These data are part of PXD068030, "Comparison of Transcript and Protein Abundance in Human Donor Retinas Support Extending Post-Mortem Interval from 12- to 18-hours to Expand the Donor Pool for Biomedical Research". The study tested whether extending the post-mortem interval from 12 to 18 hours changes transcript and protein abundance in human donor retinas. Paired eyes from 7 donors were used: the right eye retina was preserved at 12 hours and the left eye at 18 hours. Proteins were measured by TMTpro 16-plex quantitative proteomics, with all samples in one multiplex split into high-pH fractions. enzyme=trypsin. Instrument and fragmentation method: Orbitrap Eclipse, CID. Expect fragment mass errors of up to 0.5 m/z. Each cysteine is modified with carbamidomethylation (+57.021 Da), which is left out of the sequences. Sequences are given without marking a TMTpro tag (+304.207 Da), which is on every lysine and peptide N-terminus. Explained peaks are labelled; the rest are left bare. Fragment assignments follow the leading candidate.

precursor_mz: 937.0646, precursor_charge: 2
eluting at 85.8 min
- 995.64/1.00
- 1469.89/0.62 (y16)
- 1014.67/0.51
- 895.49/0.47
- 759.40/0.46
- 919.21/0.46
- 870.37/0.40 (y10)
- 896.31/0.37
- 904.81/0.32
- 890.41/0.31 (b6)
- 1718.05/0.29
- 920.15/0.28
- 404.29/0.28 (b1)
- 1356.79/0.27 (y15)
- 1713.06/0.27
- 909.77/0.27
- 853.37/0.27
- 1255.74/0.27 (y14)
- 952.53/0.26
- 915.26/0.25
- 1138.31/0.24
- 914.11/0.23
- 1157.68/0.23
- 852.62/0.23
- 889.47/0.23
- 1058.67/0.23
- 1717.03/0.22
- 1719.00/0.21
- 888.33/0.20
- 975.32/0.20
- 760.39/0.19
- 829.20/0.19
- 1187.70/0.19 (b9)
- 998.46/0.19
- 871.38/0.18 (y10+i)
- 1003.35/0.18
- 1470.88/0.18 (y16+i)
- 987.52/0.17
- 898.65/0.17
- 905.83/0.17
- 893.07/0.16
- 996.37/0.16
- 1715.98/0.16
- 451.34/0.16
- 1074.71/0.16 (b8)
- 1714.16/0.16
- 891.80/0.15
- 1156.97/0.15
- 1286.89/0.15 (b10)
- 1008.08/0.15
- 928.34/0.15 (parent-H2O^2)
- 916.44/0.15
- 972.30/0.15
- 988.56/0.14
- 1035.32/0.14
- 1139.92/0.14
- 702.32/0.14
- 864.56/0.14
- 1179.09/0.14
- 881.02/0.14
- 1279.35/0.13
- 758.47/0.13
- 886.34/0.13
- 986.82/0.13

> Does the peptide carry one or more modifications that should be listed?
The answer is no.

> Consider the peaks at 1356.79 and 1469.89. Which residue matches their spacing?
The peaks are 113.10 apart, matching leucine or isoleucine (L/I) with residue mass 113.08.

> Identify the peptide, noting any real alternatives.
VLTGNTIALVLGGGGAR (0.99)

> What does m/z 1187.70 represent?
Ion b9 is the peak at m/z 1187.70: the first 9 residues (VLTGNTIAL), charge 1+.

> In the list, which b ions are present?
b1, b6, b8, b9 and b10.